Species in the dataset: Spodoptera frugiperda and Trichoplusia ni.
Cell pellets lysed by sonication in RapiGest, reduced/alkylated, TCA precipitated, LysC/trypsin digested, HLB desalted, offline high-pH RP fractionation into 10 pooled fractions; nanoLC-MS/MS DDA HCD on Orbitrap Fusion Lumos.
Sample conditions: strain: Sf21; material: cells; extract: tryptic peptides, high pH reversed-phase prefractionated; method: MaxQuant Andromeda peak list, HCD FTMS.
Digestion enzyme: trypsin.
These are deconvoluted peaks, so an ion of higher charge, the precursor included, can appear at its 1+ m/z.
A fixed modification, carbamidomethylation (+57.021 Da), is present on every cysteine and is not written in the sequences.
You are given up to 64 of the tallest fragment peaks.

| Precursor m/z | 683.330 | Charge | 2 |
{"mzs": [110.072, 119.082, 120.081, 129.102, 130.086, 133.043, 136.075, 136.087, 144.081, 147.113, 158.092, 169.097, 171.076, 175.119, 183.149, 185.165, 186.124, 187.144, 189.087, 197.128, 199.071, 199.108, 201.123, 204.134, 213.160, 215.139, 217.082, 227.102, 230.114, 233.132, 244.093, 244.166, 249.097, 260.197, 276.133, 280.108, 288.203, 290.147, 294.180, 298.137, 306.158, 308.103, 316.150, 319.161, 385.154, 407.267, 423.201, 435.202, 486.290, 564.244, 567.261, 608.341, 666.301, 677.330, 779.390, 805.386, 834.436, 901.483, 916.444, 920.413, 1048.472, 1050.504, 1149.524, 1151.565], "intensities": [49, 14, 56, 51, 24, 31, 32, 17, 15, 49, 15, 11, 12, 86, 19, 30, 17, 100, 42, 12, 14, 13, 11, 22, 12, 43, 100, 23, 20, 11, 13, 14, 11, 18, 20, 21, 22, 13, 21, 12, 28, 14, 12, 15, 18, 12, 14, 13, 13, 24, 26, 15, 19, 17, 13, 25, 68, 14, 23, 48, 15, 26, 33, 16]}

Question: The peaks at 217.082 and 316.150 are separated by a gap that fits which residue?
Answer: The match is valine (V): gap 99.068, residue mass 99.068.

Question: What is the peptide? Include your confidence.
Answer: SEVSEPESGGIFK - 99%

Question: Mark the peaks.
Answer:
y1 147.113
y2 294.180
y3 407.267
y6 608.341
y8 834.436
y10 1050.504
b2 217.082
b3 316.150
y1-H2O 129.102
y1-NH3 130.086
b2-H2O 199.071
b3-H2O 298.137
a2 189.087
imm(F) 120.081

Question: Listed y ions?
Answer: y1, y2, y3, y6, y8 and y10.

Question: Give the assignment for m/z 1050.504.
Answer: m/z 1050.504: y10, the last 10 residues (SEPESGGIFK), charge 1+.